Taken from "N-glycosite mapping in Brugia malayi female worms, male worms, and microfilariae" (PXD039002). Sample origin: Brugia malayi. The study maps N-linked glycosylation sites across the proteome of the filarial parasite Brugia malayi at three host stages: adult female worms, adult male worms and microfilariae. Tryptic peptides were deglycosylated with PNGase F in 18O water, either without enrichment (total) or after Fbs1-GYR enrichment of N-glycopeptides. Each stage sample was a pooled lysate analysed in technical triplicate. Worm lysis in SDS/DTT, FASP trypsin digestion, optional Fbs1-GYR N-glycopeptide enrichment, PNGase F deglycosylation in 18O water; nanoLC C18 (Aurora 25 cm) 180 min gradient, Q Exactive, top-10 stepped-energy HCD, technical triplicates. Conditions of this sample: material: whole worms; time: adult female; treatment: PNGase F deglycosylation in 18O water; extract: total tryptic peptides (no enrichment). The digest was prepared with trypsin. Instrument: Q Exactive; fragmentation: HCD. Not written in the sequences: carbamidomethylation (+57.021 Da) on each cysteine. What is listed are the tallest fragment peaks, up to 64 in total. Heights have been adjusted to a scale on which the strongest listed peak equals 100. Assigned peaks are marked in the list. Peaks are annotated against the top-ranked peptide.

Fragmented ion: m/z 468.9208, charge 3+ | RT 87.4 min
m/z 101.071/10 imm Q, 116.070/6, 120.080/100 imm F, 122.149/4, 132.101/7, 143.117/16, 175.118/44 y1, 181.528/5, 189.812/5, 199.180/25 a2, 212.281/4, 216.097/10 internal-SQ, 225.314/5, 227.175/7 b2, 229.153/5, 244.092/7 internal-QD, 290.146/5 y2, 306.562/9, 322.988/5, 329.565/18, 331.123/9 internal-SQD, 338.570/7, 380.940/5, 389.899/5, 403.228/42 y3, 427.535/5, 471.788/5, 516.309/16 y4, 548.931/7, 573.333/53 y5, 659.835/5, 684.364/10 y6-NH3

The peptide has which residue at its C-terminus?
Arginine (R)

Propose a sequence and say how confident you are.
LLSQDFQGILDR
Confidence in the match: 99%
Competing matches: -